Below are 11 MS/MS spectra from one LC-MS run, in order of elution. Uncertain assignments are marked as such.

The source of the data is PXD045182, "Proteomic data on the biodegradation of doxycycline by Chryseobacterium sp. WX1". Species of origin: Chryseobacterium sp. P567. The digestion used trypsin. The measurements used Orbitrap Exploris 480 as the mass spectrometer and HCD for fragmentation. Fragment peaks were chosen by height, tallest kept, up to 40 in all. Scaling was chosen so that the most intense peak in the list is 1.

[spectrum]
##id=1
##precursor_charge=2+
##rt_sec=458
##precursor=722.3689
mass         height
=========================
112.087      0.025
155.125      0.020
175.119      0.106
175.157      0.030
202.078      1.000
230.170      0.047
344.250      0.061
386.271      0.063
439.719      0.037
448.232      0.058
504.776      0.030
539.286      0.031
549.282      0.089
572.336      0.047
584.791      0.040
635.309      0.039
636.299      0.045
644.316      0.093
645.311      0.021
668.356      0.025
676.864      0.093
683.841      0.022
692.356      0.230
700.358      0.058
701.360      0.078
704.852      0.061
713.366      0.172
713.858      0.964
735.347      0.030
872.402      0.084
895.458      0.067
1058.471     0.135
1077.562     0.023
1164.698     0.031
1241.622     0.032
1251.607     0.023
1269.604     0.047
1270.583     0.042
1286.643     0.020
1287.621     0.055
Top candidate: (+229.16)-RGEHGELC(+57.02)TR
Estimated probability: 99%
Residues the ladder does not order: G2-E3, G5-E6
Marked peaks:
112.087  R-NH3 immonium
175.119  y1
230.170  intact tag
386.271  b1
439.719  b6-NH3^2+
448.232  b6^2+
504.776  b7^2+
549.282  y4
572.336  b3
584.791  b8^2+
635.309  b9^2+
713.366  parent-H2O^2+
713.858  parent-NH3^2+
735.347  y6
872.402  y7
895.458  b6
1058.471  y9
1251.607  b9-H2O

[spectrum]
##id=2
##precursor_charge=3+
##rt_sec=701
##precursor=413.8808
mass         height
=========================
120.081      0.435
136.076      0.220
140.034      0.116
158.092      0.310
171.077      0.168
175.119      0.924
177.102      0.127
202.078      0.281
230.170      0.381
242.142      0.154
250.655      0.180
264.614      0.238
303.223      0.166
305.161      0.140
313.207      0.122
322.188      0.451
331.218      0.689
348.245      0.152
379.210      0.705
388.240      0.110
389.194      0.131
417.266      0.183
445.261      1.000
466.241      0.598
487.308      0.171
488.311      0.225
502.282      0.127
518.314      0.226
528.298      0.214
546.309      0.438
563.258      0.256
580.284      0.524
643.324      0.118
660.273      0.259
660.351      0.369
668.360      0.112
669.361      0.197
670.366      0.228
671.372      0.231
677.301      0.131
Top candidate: (+229.16)-TNTNNSGFR
Estimated probability: 99%
Protein: Prolyl-tRNA synthetase (EU348_08325, A0A411DLE5)
Residues the ladder does not order: none
Marked peaks:
120.081  F immonium
158.092  y1-NH3
175.119  y1
230.170  intact tag
303.223  a1
305.161  y2-NH3
322.188  y2
331.218  b1
379.210  y3
417.266  a2
445.261  b2
466.241  y4
518.314  a3
528.298  b3-H2O
546.309  b3
563.258  y5-NH3
580.284  y5
643.324  b4-NH3
660.351  b4
677.301  y6-NH3

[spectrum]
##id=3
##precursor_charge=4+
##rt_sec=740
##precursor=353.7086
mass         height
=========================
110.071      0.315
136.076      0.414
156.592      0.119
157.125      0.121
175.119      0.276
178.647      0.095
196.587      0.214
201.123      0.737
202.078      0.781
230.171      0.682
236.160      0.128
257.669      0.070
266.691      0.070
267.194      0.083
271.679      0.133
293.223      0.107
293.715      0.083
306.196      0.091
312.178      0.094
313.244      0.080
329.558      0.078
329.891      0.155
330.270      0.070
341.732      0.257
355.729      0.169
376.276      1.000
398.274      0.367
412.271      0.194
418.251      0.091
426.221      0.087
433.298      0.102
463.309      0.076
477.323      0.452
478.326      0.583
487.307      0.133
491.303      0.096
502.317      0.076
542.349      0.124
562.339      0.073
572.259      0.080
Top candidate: (+229.16)-AGRPVLYNHR
Estimated probability: 99%
Residues the ladder does not order: A1-R3
Marked peaks:
110.071  H immonium
136.076  Y immonium
156.592  y2^2+
175.119  y1
230.171  intact tag
257.669  b3^2+
306.196  b4^2+
312.178  y2
355.729  b5^2+
412.271  b6^2+
426.221  y3
572.259  y4-NH3

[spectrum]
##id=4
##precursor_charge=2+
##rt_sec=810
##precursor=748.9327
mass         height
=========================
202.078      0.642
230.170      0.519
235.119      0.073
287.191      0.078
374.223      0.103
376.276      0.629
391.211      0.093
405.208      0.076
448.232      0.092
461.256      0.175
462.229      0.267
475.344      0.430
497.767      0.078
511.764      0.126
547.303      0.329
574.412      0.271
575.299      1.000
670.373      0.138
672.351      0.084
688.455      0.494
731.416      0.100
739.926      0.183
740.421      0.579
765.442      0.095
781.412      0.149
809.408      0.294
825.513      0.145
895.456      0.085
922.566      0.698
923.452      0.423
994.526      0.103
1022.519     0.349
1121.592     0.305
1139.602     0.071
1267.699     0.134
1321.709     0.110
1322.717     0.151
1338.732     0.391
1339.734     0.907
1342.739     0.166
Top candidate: (+229.16)-GSSNPHNVVK(+229.16)
Estimated probability: 99%
Residues the ladder does not order: none
Marked peaks:
230.170  intact tag
235.119  int. PH
287.191  b1
374.223  b2
376.276  y1
405.208  b6^2+
448.232  int. PHNV
461.256  b3
462.229  b7^2+
475.344  y2
511.764  b8^2+
547.303  a4
574.412  y3
575.299  b4
672.351  b5
688.455  y4
739.926  parent-H2O^2+
740.421  parent-NH3^2+
781.412  a6
809.408  b6
825.513  y5
895.456  a7
922.566  y6
923.452  b7
994.526  a8
1022.519  b8
1121.592  b9

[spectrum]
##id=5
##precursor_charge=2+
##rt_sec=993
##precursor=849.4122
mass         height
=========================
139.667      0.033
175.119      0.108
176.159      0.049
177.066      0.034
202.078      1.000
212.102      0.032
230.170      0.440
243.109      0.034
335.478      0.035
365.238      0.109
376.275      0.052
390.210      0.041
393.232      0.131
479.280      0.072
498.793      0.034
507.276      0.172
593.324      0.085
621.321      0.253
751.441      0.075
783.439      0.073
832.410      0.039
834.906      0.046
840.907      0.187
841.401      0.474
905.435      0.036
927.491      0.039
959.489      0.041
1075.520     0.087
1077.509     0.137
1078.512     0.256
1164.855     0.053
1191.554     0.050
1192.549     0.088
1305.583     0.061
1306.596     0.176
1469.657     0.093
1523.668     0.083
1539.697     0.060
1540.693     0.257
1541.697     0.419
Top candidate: (+229.16)-YNNPNNQFSGSAR
Estimated probability: 99%
Protein: RHS repeat-associated core domain-containing protein (EU348_03100, A0A411DIK1)
Residues the ladder does not order: P4-N5, N6-S9, G10-A12
Marked peaks:
175.119  y1
230.170  intact tag
365.238  a1
390.210  y4
393.232  b1
479.280  a2
507.276  b2
593.324  a3
621.321  b3
832.410  b5
840.907  parent-NH3^2+
1077.509  y10
1191.554  y11
1305.583  y12

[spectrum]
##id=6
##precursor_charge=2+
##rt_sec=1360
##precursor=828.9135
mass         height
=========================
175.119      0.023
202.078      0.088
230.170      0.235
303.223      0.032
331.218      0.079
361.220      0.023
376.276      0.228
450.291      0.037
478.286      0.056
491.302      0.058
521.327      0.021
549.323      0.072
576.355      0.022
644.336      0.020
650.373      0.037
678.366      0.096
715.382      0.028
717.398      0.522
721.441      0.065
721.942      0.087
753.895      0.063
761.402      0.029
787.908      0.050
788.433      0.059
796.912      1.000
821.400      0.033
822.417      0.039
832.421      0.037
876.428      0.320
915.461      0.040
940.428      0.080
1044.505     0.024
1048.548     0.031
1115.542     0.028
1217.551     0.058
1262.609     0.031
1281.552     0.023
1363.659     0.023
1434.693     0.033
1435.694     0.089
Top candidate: (+229.16)-TFAEM(+15.99)DPEDK(+229.16)
Estimated probability: 99%
Protein: dITP/XTP pyrophosphatase (rdgB, A0AAD0YY68)
Residues the ladder does not order: P7-E8
Marked peaks:
230.170  intact tag
303.223  a1
331.218  b1
376.276  y1
450.291  a2
478.286  b2
491.302  y2
521.327  a3
549.323  b3
650.373  a4
678.366  b4
717.398  y4
761.402  b5-CH4SO
796.912  parent-CH4SO^2+
832.421  y5
876.428  b6-CH4SO
915.461  y6-CH4SO
940.428  b6
1044.505  y7-CH4SO
1115.542  y8-CH4SO
1217.551  b9-CH4SO
1262.609  y9-CH4SO
1281.552  b9

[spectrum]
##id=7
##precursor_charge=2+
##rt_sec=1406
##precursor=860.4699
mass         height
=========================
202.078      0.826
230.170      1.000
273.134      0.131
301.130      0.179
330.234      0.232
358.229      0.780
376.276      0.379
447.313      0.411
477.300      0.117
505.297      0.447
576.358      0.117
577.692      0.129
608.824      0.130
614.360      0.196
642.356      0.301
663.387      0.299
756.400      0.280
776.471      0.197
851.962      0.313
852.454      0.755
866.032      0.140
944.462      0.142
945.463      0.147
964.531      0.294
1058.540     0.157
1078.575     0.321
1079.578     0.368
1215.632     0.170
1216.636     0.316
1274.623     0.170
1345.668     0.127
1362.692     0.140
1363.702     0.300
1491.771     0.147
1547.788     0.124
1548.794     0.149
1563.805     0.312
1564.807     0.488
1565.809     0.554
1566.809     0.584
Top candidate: (+229.16)-QFHNGMLSEAK(+229.16)
Estimated probability: 99%
Residues the ladder does not order: G5-M6
Marked peaks:
230.170  intact tag
330.234  a1
358.229  b1
376.276  y1
447.313  y2
477.300  a2
505.297  b2
576.358  y3
614.360  a3
642.356  b3
663.387  y4
756.400  b4
776.471  y5
944.462  b6
945.463  b6 iso1
964.531  y7
1078.575  y8
1079.578  y8 iso1
1215.632  y9
1345.668  y10-NH3
1362.692  y10

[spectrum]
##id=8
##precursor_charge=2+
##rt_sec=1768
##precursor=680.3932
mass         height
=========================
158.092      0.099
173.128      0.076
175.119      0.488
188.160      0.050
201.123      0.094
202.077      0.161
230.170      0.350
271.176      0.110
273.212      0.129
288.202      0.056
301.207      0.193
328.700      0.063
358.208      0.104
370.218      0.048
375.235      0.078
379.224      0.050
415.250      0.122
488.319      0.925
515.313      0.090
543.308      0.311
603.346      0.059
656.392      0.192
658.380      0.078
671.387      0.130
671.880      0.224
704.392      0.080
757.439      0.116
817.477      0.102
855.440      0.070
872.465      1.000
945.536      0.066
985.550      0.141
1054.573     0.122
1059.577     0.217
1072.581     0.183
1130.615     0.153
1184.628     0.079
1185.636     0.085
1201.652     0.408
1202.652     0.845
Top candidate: (+229.16)-ANQLTDISLR
Estimated probability: 99%
Protein: Aromatic amino acid lyase (EU348_12955, A0A411DNT8)
Residues the ladder does not order: none
Marked peaks:
158.092  y1-NH3
173.128  int. IS-CO
175.119  y1
201.123  int. IS
230.170  intact tag
271.176  y2-NH3
273.212  a1
288.202  y2
301.207  b1
358.208  y3-NH3
375.235  y3
415.250  b2
488.319  y4
515.313  a3
543.308  b3
603.346  y5
656.392  b4
671.387  parent-H2O^2+
671.880  parent-NH3^2+
704.392  y6
757.439  b5
817.477  y7
855.440  b6-NH3
872.465  b6
945.536  y8
985.550  b7
1054.573  b8-H2O
1059.577  y9
1072.581  b8

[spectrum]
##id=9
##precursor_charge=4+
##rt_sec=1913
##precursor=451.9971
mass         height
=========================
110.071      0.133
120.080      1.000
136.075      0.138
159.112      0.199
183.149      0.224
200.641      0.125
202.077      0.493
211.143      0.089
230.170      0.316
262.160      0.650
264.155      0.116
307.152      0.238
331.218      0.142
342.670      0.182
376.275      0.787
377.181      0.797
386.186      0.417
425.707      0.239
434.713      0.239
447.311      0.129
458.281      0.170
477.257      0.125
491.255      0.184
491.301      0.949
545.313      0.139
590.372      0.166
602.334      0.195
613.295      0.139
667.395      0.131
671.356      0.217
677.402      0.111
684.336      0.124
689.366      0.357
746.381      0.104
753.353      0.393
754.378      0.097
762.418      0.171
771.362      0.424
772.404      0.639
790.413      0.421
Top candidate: (+229.16)-MHDASPLFSVDK(+229.16)
Estimated probability: 99%
Protein: S9 family peptidase (EU348_11230, A0A411DMX8)
Residues the ladder does not order: M1-D3
Marked peaks:
110.071  H immonium
120.080  F immonium
183.149  int. PL-CO
211.143  int. PL
230.170  intact tag
307.152  b3^2+
342.670  b4^2+
376.275  y1
377.181  b5-H2O^2+
386.186  b5^2+
425.707  b6-H2O^2+
434.713  b6^2+
491.255  b7^2+
491.301  y2
590.372  y3
613.295  b3
677.402  y4
684.336  b4
753.353  b5-H2O
771.362  b5

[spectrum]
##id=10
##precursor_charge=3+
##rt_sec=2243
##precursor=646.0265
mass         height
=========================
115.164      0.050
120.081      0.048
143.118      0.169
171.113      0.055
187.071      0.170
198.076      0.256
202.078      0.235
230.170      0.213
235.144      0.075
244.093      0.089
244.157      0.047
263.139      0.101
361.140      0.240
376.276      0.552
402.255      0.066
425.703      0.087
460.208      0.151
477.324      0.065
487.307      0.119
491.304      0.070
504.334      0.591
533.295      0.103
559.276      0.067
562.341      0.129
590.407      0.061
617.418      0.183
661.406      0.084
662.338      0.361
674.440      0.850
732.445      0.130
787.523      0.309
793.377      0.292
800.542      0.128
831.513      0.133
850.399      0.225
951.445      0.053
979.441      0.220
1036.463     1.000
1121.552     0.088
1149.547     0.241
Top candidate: (+229.16)-TAMEMGEGIIGIQK(+229.16)
Estimated probability: 65%
Not ruled out: (+229.16)-TAMEMGEGLIGIQK(+229.16) (prob. 35%)
I/L variants: identical fragment masses.
Marked peaks (best match):
143.118  int. GI-CO
171.113  int. GI
187.071  int. GE
230.170  intact tag
244.093  int. GEG
244.157  y2-NH3^2+
376.276  y1
402.255  b2
487.307  y2-NH3
504.334  y2
533.295  b3
617.418  y3
662.338  b4
674.440  y4
787.523  y5
793.377  b5
850.399  b6
951.445  a7
979.441  b7
1036.463  b8
1121.552  a9
1149.547  b9

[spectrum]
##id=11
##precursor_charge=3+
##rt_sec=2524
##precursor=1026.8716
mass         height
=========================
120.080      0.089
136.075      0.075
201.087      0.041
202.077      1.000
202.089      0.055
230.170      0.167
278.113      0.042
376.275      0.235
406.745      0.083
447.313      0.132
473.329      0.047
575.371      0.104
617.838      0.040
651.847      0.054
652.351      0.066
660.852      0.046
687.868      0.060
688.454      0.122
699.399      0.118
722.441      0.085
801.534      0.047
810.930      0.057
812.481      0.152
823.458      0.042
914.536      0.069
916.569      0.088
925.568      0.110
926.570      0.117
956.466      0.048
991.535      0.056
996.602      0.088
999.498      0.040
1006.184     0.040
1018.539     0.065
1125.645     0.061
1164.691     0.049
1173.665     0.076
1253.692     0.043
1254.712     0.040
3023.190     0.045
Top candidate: (+229.16)-HILEPGDIESAIDAAEAVGDDNIQK(+229.16)
Estimated probability: 60%
Not ruled out: anything else (prob. 40%)
Marked peaks:
230.170  intact tag
376.275  y1
651.847  b10-H2O^2+
652.351  b10-H2O^2+ iso1
660.852  b10^2+
722.441  b4
991.535  b7
1018.539  y7